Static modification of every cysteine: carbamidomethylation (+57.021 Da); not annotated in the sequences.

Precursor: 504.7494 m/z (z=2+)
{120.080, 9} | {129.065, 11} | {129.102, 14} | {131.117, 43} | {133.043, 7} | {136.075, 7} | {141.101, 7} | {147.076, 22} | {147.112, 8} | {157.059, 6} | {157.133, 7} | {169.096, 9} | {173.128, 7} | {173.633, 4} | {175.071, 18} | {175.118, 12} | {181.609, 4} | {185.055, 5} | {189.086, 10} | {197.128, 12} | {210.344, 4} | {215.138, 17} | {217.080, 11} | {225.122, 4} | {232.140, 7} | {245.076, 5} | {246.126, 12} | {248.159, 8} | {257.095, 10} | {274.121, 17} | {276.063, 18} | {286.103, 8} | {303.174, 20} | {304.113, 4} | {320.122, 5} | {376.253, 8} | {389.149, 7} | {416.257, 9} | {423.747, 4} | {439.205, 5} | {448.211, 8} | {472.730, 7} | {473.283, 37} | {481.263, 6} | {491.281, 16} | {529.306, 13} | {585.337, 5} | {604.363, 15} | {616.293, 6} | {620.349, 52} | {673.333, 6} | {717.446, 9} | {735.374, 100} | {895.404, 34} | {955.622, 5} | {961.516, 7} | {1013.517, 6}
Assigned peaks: immonium F 120.080, internal AG 129.065, immonium C(cam) 133.043, y1 175.118, y2 232.140, a2 246.126, b2 274.121, internal CD 276.063, y3 303.174, internal DFG 320.122, b3 389.149, y4 416.257, y8-H2O^2 439.205, y8^2 448.211, y5 473.283, y6 620.349, y7 735.374, y8 895.404
Best match: LCDFGIAGR 0.99
Chemical formula: C43H69N13O13S
Calculated monoisotopic mass: 1007.4859 Da
Backbone bonds with an ion: 8 of 8
Source protein: Dual specificity mitogen-activated protein kinase kinase mek-1 (mek-1, Q21307)
Taxon: Caenorhabditis elegans
Order taken from the database: none

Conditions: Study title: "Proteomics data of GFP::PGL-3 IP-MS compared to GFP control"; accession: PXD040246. organism=Caenorhabditis elegans. The sample: material: embryos; treatment: heat stress (26 °C); extract: GFP-Trap immunoprecipitation. Digestion protease: trypsin. Instrument: Orbitrap Exploris 480; fragmentation: HCD.